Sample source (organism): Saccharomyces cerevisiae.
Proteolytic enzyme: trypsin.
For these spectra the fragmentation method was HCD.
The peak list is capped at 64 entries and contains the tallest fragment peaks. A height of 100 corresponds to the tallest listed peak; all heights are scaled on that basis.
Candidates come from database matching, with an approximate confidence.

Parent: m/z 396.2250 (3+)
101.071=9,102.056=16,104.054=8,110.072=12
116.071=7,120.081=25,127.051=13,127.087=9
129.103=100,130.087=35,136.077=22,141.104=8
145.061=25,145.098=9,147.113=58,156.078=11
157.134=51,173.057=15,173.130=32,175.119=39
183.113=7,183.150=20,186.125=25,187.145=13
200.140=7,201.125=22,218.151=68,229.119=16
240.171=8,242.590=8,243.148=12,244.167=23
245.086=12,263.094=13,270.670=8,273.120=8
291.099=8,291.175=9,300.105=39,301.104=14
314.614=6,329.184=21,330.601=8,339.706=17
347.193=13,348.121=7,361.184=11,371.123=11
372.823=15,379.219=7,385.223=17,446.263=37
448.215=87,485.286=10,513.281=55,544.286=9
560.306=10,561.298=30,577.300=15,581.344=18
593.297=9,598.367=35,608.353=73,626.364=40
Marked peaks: 175.119 is y1; 361.184 is y3; 448.215 is y4; 561.298 is y5; 385.223 is b3; 513.281 is b4; 626.364 is b5; 273.120 is y2-NH3; 329.184 is y6-NH3^2+; 127.087 is b2-NH3^2+; 608.353 is b5-H2O; 485.286 is a4; 598.367 is a5; 101.071 is imm. Q
Likeliest peptide: LRDQLLSADR, probability 99%
Modifications: none
Formula: C49H87N17O17
Calculated monoisotopic mass: 1185.6466 Da
Error: +5.5 ppm
Intensity explained: 32%
Cleavages seen: 6 of 9
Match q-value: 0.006
Source protein: Protein FMP32, mitochondrial (FMP32, P43557)
Residues: 93-102
Species: Saccharomyces cerevisiae
Residues the ladder does not order: L1-D3, A8-D9